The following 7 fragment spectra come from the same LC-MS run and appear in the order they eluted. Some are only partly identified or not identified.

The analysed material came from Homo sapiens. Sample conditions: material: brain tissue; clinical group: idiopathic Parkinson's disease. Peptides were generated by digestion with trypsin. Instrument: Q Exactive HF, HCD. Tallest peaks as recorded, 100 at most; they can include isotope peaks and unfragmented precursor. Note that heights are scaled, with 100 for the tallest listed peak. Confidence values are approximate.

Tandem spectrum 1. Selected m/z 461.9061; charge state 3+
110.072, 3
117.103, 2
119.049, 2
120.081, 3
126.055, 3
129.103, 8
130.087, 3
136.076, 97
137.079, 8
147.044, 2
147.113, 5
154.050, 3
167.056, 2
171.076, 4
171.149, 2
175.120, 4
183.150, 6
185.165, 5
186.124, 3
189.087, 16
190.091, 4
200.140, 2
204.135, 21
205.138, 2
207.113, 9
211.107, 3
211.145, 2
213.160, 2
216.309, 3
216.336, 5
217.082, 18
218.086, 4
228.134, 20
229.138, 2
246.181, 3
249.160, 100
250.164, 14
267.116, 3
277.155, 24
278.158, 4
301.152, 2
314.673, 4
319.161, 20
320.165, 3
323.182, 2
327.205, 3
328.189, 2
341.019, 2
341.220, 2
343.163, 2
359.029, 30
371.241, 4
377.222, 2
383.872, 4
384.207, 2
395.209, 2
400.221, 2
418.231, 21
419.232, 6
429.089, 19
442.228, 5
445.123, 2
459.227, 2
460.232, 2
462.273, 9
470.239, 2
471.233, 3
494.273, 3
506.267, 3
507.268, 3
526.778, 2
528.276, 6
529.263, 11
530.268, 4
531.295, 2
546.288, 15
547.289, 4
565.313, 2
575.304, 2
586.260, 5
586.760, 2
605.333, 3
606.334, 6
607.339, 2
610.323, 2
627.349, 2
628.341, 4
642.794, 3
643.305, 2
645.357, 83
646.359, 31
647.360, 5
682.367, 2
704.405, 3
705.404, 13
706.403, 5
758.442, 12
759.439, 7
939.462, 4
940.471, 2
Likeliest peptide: SFPIEQSSHPVR
Reliability: very likely
Share of listed intensity explained: 6%
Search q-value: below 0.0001
Protein's organism: Homo sapiens
Neutral mass: 1382.696 Da
Annotation: 207.113 (a2), 383.872 (y10^3), 175.120 (y1), 371.241 (y3), 939.462 (y8), 120.081 (imm(F)), 110.072 (imm(H)), 186.124 (y3^2), 682.367 (y6), 575.304 (y10^2), 470.239 (y8^2), 384.207 (y10^3 isotope), 526.778 (y9^2), 940.471 (y8 isotope)
Looks chimeric with: YIVQVDGK (2+), giving 147.113 (y1), 204.135 (y2), 277.155 (b2), 319.161 (y3), 418.231 (y4), 546.288 (y5), 645.357 (y6), 758.442 (y7)

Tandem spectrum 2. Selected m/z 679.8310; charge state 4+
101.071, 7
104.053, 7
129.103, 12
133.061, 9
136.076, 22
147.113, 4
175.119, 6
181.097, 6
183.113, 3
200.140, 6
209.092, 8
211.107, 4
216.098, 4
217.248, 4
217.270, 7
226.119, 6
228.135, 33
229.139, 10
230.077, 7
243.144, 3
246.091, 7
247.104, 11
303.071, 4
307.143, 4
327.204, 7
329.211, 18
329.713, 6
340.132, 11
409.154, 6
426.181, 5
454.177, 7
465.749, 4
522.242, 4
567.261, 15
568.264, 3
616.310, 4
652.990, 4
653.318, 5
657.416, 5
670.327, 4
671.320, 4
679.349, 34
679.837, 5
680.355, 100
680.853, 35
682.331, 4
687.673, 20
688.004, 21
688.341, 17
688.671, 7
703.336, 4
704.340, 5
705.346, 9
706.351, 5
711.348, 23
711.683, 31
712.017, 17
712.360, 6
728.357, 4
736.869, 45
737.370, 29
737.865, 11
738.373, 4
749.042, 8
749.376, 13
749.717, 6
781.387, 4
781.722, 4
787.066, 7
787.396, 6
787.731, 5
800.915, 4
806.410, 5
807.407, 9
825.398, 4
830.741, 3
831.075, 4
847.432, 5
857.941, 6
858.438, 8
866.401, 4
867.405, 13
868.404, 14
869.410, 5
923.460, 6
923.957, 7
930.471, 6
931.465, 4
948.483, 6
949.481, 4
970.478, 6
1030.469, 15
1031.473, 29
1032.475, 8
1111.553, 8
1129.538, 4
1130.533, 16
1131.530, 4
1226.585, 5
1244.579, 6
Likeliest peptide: EPMNLASQMNKPGMQESADKPTRR
Reliability: near certain
Share of listed intensity explained: 42%
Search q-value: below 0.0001
Protein's organism: Homo sapiens
Neutral mass: 2715.295 Da
Annotation: 736.869 (y13^2), 711.683 (y19^3 isotope), 737.370 (y13^2 isotope), 711.348 (y19^3), 688.004 (y18^3 isotope), 687.673 (y18^3), 329.211 (y5^2), 688.341 (y18^3 2nd isotope), 712.017 (y19^3 2nd isotope), 567.261 (b5-H2O), 749.376 (y20^3 isotope), 737.865 (y13^2 2nd isotope), 340.132 (b3-H2O), 749.042 (y20^3), 209.092 (b2-H2O), 858.438 (y15^2 isotope), 327.204 (KPT internal), 787.066 (y21^3), 104.053 (imm(M)), 101.071 (imm(Q)), 688.671 (y18^3 3rd isotope), 454.177 (b4-H2O), 923.957 (y16^2 isotope), 857.941 (y15^2), 329.713 (y5^2 isotope), 175.119 (y1), 923.460 (y16^2), 1244.579 (b11), 749.717 (y20^3 2nd isotope), 787.396 (y21^3 isotope), 1226.585 (b11-H2O), 787.731 (y21^3 2nd isotope), 657.416 (y5), 800.915 (y14^2), 831.075 (y22^3 isotope), 738.373 (y13^2 3rd isotope), 728.357 (y13-NH3^2), 671.320 (b12^2), 830.741 (y22^3), 568.264 (b5-H2O isotope)

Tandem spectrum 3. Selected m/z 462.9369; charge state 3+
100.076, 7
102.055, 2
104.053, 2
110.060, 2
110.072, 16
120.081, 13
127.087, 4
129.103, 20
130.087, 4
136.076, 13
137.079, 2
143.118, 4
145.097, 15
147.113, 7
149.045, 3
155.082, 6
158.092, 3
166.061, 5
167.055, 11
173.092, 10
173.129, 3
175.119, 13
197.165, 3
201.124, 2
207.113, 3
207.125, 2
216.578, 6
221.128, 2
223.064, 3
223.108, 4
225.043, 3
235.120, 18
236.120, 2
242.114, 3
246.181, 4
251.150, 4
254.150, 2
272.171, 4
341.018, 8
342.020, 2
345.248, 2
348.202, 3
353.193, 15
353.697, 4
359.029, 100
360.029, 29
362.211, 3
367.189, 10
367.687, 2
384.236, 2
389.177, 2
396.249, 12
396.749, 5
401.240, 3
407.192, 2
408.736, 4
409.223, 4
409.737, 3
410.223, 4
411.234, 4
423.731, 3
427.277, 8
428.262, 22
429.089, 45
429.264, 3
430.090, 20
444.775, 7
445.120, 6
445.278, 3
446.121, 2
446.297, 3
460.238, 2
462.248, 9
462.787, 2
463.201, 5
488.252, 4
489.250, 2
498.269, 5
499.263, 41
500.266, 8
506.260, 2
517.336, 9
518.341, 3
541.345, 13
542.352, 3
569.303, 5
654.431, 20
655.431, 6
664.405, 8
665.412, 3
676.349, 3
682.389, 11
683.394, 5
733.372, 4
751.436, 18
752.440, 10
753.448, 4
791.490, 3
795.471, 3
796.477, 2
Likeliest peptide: INRDPHLLPGVR
Reliability: near certain
Share of listed intensity explained: 26%
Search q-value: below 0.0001
Protein's organism: Homo sapiens
Neutral mass: 1385.789 Da
Annotation: 499.263 (b4), 428.262 (y4), 654.431 (y6), 110.072 (imm(H)), 175.119 (y1), 541.345 (y5), 396.249 (y7^2), 367.189 (b6^2), 500.266 (b4 isotope), 444.775 (y8^2), 655.431 (y6 isotope), 396.749 (y7^2 isotope), 733.372 (b6), 411.234 (y4-NH3), 429.264 (y4 isotope), 348.202 (PHL internal), 445.278 (y8^2 isotope), 791.490 (y7), 542.352 (y5 isotope), 423.731 (b7^2), 158.092 (y1-NH3), 367.687 (b6^2 isotope), 254.150 (PGV internal), 384.236 (b3)
Looks chimeric with: ATSFATVVK (2+), giving 147.113 (y1), 173.092 (b2), 246.181 (y2), 345.248 (y3), 407.192 (b4), 446.297 (y4), 517.336 (y5), 664.405 (y6), 751.436 (y7)

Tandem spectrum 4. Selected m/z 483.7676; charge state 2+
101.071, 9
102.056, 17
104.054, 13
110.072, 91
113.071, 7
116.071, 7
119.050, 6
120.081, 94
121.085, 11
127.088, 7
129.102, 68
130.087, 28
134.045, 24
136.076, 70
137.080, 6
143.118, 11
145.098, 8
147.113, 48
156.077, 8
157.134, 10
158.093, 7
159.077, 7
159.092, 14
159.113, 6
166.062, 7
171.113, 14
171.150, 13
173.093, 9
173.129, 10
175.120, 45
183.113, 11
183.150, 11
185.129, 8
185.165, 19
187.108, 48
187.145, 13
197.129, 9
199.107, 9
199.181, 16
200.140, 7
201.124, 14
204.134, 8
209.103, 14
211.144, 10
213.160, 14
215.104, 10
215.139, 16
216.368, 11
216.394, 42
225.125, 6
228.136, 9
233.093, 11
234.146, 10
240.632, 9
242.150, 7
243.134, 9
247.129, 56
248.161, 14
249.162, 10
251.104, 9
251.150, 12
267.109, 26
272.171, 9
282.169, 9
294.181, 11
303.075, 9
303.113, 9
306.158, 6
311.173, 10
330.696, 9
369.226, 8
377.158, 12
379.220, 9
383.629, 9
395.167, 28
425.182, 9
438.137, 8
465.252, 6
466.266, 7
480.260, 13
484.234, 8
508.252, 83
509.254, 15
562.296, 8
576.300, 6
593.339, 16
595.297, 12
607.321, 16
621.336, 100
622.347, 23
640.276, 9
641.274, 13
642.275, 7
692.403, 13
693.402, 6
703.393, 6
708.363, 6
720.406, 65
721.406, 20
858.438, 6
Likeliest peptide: KGSTYSVPK
Reliability: toss-up
Neutral mass: 965.521 Da
Annotation: 136.076 (imm(Y)), 129.102 (y1-H2O), 147.113 (y1), 130.087 (y1-NH3), 593.339 (y5), 576.300 (y5-NH3), 137.080 (imm(Y) isotope)

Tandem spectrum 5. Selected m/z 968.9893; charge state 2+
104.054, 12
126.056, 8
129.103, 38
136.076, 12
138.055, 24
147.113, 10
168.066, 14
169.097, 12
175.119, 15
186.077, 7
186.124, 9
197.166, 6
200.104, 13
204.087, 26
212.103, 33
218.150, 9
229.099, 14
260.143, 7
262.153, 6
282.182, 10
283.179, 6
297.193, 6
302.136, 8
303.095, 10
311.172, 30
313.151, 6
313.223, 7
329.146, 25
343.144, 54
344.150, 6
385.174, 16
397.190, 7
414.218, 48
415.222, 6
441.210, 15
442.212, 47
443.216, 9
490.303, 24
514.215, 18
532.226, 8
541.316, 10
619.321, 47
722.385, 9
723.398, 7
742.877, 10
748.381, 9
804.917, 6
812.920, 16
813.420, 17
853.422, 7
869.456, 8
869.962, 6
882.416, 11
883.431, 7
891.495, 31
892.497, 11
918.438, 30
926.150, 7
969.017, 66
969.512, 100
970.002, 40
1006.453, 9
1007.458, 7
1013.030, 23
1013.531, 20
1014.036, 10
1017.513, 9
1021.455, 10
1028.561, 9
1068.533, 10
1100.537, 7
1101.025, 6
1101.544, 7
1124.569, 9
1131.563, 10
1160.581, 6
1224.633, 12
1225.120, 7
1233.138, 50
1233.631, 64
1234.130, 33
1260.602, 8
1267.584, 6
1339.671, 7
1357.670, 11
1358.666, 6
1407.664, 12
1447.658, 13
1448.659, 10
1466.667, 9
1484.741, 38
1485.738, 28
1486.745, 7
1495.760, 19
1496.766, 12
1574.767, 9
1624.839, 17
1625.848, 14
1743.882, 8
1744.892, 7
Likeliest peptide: AQELPAKDFSGTSDPFVK
Reliability: very likely
Share of listed intensity explained: 11%
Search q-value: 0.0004
Protein's organism: Homo sapiens
Neutral mass: 1935.964 Da
Annotation: 129.103 (y1-H2O), 329.146 (b3), 490.303 (y4), 1495.760 (y14), 200.104 (b2), 1447.658 (b14), 1496.766 (y14 isotope), 147.113 (y1), 1448.659 (b14 isotope), 748.381 (y14^2), 804.917 (y15^2)
Looks chimeric with: MPNVPNTQPAIMKPTEEHPAYTQIAK (3+), giving 218.150 (y2), 229.099 (b2), 343.144 (b3), 442.212 (b4), 882.416 (b8), 891.495 (y8), 1028.561 (y9), 1484.741 (y13), 1743.882 (y15)

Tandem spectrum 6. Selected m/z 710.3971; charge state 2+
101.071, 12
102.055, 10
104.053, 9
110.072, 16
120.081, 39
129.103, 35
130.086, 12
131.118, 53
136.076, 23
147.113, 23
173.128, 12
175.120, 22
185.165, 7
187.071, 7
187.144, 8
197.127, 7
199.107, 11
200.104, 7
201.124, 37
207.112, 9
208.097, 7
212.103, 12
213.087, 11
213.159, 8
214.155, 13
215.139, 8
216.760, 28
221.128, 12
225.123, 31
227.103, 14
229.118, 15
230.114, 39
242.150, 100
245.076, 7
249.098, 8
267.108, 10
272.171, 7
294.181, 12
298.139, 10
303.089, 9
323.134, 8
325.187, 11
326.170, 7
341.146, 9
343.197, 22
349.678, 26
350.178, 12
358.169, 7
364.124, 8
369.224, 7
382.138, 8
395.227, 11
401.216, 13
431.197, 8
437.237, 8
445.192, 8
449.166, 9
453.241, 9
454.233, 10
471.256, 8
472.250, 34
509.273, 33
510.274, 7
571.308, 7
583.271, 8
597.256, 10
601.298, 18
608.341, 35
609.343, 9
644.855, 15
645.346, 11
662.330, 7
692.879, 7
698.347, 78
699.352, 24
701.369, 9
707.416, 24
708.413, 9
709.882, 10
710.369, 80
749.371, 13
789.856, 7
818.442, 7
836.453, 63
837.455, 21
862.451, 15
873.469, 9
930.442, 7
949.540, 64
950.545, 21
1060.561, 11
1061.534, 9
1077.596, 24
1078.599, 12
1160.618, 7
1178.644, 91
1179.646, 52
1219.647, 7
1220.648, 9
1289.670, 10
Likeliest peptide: IQTQIEVVNTFK
Reliability: near certain
Share of listed intensity explained: 54%
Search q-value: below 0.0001
Neutral mass: 1418.780 Da
Annotation: 242.150 (b2), 1178.644 (y10), 949.540 (y8), 836.453 (y7), 1179.646 (y10 isotope), 230.114 (QT internal), 120.081 (imm(F)), 201.124 (EV-CO internal), 129.103 (y1-H2O), 608.341 (y5), 509.273 (y4), 225.123 (b2-NH3), 707.416 (y6), 1077.596 (y9), 147.113 (y1), 343.197 (b3), 837.455 (y7 isotope), 950.545 (y8 isotope), 229.118 (EV internal), 644.855 (y11-H2O^2), 214.155 (a2), 101.071 (imm(Q)), 212.103 (QT-H2O internal), 130.086 (y1-NH3), 294.181 (y2), 1078.599 (y9 isotope), 645.346 (y11-NH3^2), 325.187 (b3-H2O), 1060.561 (y9-NH3), 395.227 (y3), 102.055 (imm(E)), 1289.670 (y11-NH3), 454.233 (b4-NH3), 708.413 (y6 isotope), 453.241 (b4-H2O), 609.343 (y5 isotope), 471.256 (b4), 818.442 (y7-H2O), 326.170 (b3-NH3), 510.274 (y4 isotope)

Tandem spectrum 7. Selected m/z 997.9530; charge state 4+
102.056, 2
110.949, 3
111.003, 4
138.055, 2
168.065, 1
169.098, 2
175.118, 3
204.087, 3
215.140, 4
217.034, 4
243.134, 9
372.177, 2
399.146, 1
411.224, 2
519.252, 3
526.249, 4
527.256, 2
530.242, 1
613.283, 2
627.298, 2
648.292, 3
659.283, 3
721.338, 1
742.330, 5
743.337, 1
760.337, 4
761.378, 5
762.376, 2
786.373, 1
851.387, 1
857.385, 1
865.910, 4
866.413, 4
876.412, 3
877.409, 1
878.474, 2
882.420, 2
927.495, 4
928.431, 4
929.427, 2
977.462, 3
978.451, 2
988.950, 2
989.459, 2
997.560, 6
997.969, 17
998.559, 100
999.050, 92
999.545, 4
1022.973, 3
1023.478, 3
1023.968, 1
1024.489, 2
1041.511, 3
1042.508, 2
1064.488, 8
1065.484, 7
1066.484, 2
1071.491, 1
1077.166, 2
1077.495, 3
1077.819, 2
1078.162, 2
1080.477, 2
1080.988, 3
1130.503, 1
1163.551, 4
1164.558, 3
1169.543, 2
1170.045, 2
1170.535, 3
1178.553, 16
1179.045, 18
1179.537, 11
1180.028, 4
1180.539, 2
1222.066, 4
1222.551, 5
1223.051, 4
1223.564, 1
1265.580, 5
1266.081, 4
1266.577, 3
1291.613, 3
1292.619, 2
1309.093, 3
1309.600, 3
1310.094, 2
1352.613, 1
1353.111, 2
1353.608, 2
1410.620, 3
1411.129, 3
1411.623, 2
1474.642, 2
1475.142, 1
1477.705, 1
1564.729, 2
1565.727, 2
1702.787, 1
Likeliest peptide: IEESAETPALEDSSSSPVDSQQHSWQVSTDIENTER
Reliability: near certain
Share of listed intensity explained: 41%
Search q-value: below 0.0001
Protein's organism: Homo sapiens
Neutral mass: 3987.783 Da
Annotation: 1179.045 (y20^2 isotope), 1178.553 (y20^2), 1179.537 (y20^2 2nd isotope), 243.134 (b2), 1064.488 (y9), 1065.484 (y9 isotope), 761.378 (y6), 1265.580 (y22^2), 742.330 (b7-H2O), 760.337 (b7), 526.249 (PALED internal), 215.140 (a2), 928.431 (b9), 1222.066 (y21^2), 1266.081 (y22^2 isotope), 1163.551 (y10), 1266.577 (y22^2 2nd isotope), 1077.495 (y29^3 isotope), 876.412 (y7), 1022.973 (y17^2), 659.283 (b6), 1291.613 (y11), 1041.511 (b10), 648.292 (y5), 1023.478 (y17^2 isotope), 977.462 (y8), 175.118 (y1), 1164.558 (y10 isotope), 1309.600 (y23^2 isotope), 519.252 (y4), 1309.093 (y23^2), 1080.988 (y18^2 isotope), 1353.111 (y24^2 isotope), 1292.619 (y11 isotope), 1066.484 (y9 2nd isotope), 1564.729 (y13), 1080.477 (y18^2), 1077.166 (y29^3), 1170.045 (y20-H2O^2 isotope), 372.177 (b3), 1353.608 (y24^2 2nd isotope), 929.427 (b9 isotope), 411.224 (PALE internal), 1310.094 (y23^2 2nd isotope), 1169.543 (y20-H2O^2), 1474.642 (y26^2), 762.376 (y6 isotope), 1565.727 (y13 isotope), 613.283 (PALEDS internal), 527.256 (PALED internal isotope), 102.056 (imm(E)), 1042.508 (b10 isotope), 169.098 (PA internal), 743.337 (b7-H2O isotope), 1352.613 (y24^2), 877.409 (y7 isotope), 1477.705 (y12), 530.242 (b5), 851.387 (y14^2), 857.385 (b8), 1475.142 (y26^2 isotope), 1071.491 (y18-H2O^2)